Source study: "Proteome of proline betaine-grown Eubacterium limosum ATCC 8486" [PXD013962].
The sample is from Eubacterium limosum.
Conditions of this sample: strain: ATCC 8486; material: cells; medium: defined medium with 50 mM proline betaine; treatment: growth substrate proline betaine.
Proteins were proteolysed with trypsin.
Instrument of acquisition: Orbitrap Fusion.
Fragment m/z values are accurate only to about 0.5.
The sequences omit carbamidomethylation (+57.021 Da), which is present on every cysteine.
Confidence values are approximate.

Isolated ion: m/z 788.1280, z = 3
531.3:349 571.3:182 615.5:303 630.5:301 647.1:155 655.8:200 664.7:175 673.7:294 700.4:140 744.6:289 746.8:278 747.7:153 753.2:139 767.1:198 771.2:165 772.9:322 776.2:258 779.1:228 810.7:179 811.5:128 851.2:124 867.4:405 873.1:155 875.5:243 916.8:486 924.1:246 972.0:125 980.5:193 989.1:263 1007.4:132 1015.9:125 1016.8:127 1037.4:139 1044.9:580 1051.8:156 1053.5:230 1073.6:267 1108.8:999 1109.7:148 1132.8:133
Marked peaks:
531.3: y5+
630.5: y6+
655.8: y12++
746.8: b13++
810.7: b14++
867.4: b15++
916.8: b16++
980.5: b17++
1044.9: b18++
1053.5: b9+
1073.6: b19++
1108.8: b20++
Best match: KITNIQELLPVLEQIVQQGAK
Probability: 0.90
Runners-up: -
Molecular formula: C106H184N28O32; Theoretical neutral mass: 2361.3631 Da; Precursor mass error: -0.4 ppm; Matched intensity: 46%; Bonds covered: 9 of 20; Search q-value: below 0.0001; Neutral mass: 2361.362 Da; Stretches of unproven order: K1-L9, P10-E13